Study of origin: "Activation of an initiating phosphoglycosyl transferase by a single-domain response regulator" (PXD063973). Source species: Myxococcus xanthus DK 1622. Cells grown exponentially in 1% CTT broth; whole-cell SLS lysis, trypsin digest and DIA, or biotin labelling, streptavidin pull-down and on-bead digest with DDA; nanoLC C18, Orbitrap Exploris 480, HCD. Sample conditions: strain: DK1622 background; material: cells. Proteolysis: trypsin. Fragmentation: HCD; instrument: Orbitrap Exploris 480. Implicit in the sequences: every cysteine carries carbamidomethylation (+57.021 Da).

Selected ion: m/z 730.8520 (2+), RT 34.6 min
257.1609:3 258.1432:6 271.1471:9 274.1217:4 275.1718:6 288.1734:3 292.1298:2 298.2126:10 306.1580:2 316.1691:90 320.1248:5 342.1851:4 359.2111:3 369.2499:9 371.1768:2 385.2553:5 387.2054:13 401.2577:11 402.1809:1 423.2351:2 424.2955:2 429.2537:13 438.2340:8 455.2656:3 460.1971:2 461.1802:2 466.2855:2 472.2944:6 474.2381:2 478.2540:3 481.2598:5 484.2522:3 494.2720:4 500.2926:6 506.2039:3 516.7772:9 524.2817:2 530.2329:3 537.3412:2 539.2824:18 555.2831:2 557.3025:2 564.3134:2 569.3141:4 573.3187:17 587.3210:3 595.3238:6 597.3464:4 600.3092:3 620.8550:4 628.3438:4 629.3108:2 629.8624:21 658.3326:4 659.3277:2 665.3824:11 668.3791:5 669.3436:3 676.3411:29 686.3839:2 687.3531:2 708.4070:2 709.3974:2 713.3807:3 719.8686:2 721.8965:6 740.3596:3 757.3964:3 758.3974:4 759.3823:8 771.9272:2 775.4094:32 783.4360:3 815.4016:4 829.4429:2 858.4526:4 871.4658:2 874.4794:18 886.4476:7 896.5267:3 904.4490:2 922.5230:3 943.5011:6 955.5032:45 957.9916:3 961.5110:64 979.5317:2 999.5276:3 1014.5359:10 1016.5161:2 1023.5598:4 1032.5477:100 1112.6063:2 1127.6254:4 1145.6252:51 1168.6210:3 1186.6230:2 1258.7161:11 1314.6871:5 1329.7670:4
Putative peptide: GDFWPVMAGDLPR
Probability: 90%
Alternatives: n/a
Chemical formula: C67H97N17O18S | Calculated monoisotopic mass: 1459.6918 Da | Backbone bonds with an ion: 7 of 12 | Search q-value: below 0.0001 | Species: Myxococcus xanthus | Residues whose order the peaks leave open: G1-F3, G9-D10, L11-R13
Peak identities: 955.5032: y9 | 759.3823: y7 | 320.1248: b3 | 385.2553: y3 | 628.3438: y6 | 858.4526: y8 | 478.2540: y9++ | 506.2039: b4 | 557.3025: y5 | 306.1580: y6-NH3++ | 292.1298: a3